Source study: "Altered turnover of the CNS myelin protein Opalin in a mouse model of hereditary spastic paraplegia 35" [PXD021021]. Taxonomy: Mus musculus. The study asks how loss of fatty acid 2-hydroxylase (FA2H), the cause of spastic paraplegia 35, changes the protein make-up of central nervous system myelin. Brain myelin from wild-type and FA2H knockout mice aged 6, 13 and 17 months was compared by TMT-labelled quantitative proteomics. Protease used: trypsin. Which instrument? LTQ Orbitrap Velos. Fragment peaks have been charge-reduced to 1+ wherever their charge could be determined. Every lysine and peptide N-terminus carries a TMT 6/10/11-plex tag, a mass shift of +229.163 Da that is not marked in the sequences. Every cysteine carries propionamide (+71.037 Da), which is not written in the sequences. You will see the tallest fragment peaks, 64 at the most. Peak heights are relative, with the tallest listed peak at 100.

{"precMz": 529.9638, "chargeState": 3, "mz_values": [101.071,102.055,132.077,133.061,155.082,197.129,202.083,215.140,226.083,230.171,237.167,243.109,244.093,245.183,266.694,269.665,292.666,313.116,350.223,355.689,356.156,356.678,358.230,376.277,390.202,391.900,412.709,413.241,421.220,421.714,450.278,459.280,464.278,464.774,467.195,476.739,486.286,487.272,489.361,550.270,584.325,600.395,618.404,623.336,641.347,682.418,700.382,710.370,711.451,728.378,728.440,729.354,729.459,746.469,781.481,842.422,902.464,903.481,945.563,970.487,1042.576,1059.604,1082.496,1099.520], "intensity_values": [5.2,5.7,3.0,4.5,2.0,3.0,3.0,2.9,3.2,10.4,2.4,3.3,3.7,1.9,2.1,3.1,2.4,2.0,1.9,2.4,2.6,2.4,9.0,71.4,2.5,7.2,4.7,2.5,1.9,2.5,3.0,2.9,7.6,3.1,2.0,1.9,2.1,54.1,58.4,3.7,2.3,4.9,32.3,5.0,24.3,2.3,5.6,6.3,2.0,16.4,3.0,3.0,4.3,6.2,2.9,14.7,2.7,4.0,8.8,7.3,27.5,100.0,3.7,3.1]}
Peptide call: QEPGSNQEIK - very high
Theoretical neutral mass: 1586.8670 Da
Peak annotations:
101.07	Q immonium
102.06	E immonium
155.08	internal-PG
202.08	internal-SN
230.17	intact tag
243.11	internal-NQ
245.18	y2^2
356.16	internal-PGSN
358.23	b1
376.28	y1
459.28	a2
487.27	b2
489.36	y2
584.33	b3
600.40	y3-H2O
618.40	y3
623.34	b4-H2O
641.35	b4
700.38	a5
710.37	b5-H2O
728.38	b5
746.47	y4
842.42	b6
970.49	b7
1082.50	b8-NH3
1099.52	b8